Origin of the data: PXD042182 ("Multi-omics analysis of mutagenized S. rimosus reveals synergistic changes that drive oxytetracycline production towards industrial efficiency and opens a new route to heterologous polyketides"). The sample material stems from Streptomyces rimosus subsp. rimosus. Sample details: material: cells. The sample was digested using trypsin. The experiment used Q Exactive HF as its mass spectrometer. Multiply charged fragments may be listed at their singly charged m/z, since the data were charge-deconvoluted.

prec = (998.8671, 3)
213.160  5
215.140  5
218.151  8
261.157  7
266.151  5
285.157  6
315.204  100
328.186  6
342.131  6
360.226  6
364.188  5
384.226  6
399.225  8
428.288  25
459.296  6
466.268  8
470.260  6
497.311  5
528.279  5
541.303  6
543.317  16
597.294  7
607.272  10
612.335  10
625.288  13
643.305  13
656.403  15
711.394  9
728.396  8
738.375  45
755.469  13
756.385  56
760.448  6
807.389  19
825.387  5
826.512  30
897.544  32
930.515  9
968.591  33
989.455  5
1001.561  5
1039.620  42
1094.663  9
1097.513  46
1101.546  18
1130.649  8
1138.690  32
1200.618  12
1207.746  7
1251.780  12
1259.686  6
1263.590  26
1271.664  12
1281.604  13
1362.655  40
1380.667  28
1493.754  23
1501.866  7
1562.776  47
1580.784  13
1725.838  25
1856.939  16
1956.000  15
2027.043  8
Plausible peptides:
1. TLAGGQDLPDEPSVLSYLVAAAAVLDIPAK | highly likely, 90%
Mods: none
Elemental formula: C135H220N32O44
Bonds covered: 21 of 29
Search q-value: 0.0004
From protein: ATP-dependent protease La (LON) domain protein (SRIMR7_30765, A0ABY3Z8D6)
Protein positions: 195-224
Taxon: Streptomyces rimosus
Observed mass: 2993.579 Da
Order not fixed by the main ion series: T1-L2, A3-Q6, P9-E11, P12-S13, A29-K30
Assigned peaks: 218.151 [y2] | 315.204 [y3] | 428.288 [y4] | 543.317 [y5] | 656.403 [y6] | 755.469 [y7] | 826.512 [y8] | 897.544 [y9] | 968.591 [y10] | 1039.620 [y11] | 1138.690 [y12] | 1251.780 [y13] | 1501.866 [y15] | 215.140 [b2] | 528.279 [b6] | 643.305 [b7] | 756.385 [b8] | 1097.513 [b11] | 1281.604 [b13] | 1380.667 [b14] | 1493.754 [b15] | 1580.784 [b16] | 1856.939 [b18] | 1956.000 [b19] | 2027.043 [b20] | 738.375 [b8-H2O] | 1263.590 [b13-H2O] | 1362.655 [b14-H2O] | 1562.776 [b16-H2O] | 1725.838 [b17-H2O] | 728.396 [a8] | 213.160 [int(VL)] | 285.157 [int(AAAA)] | 328.186 [int(VLD)] | 342.131 [int(PDE)] | 364.188 [int(LSY)] | 399.225 [int(AVLD)] | 625.288 [int(PDEPSV)]